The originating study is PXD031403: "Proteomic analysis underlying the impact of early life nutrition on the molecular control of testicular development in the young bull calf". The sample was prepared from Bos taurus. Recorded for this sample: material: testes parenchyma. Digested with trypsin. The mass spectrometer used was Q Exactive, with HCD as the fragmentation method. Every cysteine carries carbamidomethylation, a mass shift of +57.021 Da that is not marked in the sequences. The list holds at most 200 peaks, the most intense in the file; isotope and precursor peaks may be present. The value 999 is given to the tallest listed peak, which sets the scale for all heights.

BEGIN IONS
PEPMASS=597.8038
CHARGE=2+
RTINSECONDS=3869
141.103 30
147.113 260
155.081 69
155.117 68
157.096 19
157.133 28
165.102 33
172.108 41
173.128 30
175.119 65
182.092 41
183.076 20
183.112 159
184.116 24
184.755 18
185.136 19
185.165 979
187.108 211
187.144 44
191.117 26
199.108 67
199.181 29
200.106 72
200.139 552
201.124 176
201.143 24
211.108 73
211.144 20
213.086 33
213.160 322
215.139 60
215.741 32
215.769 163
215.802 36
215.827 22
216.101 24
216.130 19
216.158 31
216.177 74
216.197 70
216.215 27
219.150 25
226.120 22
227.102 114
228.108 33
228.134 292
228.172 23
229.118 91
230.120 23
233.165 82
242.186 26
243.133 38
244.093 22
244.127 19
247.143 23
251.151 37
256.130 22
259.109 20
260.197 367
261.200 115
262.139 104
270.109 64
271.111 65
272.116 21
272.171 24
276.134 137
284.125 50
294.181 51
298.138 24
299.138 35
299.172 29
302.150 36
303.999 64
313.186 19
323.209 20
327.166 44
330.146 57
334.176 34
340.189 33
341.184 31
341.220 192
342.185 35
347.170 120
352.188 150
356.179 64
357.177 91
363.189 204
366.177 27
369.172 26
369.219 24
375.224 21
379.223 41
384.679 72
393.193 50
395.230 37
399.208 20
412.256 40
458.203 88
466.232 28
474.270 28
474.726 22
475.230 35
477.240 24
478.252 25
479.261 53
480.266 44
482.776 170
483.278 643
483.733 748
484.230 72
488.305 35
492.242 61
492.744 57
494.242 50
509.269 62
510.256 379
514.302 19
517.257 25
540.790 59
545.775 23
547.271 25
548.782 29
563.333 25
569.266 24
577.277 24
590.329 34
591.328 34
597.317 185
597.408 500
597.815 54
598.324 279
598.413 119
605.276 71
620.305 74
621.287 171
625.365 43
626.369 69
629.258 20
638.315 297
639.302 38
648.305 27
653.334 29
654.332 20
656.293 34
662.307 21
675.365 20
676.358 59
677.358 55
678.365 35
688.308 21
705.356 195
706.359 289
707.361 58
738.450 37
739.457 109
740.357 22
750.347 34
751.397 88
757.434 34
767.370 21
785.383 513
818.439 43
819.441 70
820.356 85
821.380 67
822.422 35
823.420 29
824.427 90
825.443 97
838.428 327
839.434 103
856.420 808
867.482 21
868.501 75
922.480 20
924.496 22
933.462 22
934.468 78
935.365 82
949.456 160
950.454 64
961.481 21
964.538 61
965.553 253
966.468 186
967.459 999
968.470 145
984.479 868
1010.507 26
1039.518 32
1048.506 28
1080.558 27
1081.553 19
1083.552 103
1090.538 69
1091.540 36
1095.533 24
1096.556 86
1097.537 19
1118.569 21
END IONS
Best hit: NLESIENTFK - 0.99
PTMs: none | Chemical formula: C52H83N13O19 | Theoretical neutral mass: 1193.5928 Da | Mass error: +0.2 ppm | Bond coverage: 9 of 9 | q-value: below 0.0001 | Species: Bos taurus | Precursor neutral mass: 1193.593 Da | Stretches of unproven order: none
Assignments: 200.139 -> a2; 838.428 -> y7; 638.315 -> y5; 228.134 -> b2; 147.113 -> y1; 621.287 -> y5-NH3; 949.456 -> y8-H2O; 839.434 -> y7 13C; 357.177 -> b3; 751.397 -> y6; 620.305 -> y5-H2O; 211.108 -> b2-NH3; 950.454 -> y8-H2O 13C; 509.269 -> y4; 492.242 -> y4-NH3; 294.181 -> y2; 395.230 -> y3; 475.230 -> y8-H2O^2; 1080.558 -> y9; 201.143 -> a2 13C; 1081.553 -> y9 13C